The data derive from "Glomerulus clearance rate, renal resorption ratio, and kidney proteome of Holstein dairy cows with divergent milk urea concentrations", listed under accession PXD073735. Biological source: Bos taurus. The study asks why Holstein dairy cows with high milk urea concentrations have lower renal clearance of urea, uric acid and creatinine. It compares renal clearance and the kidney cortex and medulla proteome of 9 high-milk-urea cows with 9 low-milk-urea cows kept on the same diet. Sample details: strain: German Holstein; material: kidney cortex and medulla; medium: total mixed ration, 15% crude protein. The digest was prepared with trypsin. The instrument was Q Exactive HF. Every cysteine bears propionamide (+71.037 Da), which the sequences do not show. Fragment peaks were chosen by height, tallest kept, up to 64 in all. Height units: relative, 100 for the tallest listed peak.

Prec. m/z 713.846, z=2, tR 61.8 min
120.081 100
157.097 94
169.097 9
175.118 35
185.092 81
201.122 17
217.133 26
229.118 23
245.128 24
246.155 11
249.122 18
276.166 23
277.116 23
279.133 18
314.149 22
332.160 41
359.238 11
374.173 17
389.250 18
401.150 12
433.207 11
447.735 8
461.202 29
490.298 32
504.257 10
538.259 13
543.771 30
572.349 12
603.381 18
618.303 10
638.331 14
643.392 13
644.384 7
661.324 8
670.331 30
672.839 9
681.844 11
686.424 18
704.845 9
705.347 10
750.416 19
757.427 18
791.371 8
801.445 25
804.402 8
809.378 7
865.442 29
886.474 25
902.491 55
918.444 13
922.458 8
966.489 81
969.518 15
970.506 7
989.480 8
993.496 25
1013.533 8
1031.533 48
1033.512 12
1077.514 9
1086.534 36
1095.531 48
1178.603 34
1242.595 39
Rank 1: SPFETDM[+15.9949]LTLTR [99%]
Chemical formula: C61H99N15O22S
Calculated mass: 1425.6810 Da
Intensity explained: 72%
Bond coverage: 11 of 11
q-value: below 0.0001
Source protein: Fructose-1,6-bisphosphatase isozyme 2 (FBP2, Q2KJJ9)
Residues: 5-16
Taxon: Bos taurus
Precursor neutral mass: 1425.677 Da
Annotated peaks:
120.081 100 imm F
157.097 94 a2
169.097 9 unknown
175.118 35 y1
185.092 81 b2
201.122 17 unknown
217.133 26 int(PF-CO)
229.118 23 unknown
245.128 24 int(PF)
246.155 11 unknown
249.122 18 int(FE-CO)
276.166 23 y2
277.116 23 int(FE)
279.133 18 unknown
314.149 22 b3-H2O
332.160 41 b3
359.238 11 unknown
374.173 17 int(PFE)
389.250 18 y3
401.150 12 unknown
433.207 11 a4
447.735 8 unknown
461.202 29 b4
490.298 32 y4
504.257 10 unknown
538.259 13 unknown
543.771 30 unknown
572.349 12 unknown
603.381 18 y5
618.303 10 unknown
638.331 14 y11-CH4SO++
643.392 13 unknown
644.384 7 unknown
661.324 8 y11-H2O++
670.331 30 y11++
672.839 9 unknown
681.844 11 parent-CH4SO++
686.424 18 unknown
704.845 9 parent-H2O++
705.347 10 parent-H2O++ 13C
750.416 19 y6
757.427 18 unknown
791.371 8 unknown
801.445 25 y7-CH4SO
804.402 8 unknown
809.378 7 unknown
865.442 29 y7
886.474 25 unknown
902.491 55 y8-CH4SO
918.444 13 unknown
922.458 8 unknown
966.489 81 y8
969.518 15 unknown
970.506 7 unknown
989.480 8 unknown
993.496 25 unknown
1013.533 8 unknown
1031.533 48 y9-CH4SO
1033.512 12 unknown
1077.514 9 y9-H2O
1086.534 36 unknown
1095.531 48 y9
1178.603 34 y10-CH4SO
1242.595 39 y10
Further peaks fit a co-eluting peptide: DLLPANSVNPMTR (2+), giving b2 229.12, y4 504.26, y5 618.30, y7 804.40, y8 918.44, y9 989.48, y10 1086.53